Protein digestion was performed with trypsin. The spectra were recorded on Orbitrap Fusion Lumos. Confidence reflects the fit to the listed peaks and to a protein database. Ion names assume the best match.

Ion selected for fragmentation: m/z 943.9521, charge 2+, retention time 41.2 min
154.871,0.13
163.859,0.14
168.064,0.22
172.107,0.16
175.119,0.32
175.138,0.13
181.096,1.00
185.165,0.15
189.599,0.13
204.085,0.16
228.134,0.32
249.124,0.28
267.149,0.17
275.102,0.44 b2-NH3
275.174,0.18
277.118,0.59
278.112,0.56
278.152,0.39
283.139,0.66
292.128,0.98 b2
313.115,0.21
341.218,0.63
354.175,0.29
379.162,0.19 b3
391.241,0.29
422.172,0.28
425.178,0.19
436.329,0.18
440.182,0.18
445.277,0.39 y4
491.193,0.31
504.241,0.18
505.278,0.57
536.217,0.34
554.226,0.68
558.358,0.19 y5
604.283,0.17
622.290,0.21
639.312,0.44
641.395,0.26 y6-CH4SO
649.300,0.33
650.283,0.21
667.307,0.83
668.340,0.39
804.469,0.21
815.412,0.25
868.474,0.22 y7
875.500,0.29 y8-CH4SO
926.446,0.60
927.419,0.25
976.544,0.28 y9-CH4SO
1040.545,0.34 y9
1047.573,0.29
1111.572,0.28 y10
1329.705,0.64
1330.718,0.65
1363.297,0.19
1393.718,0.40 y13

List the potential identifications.
YQSDPGQATAYM(+15.99)IGQLK (0.99)

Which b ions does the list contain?
b2 and b3.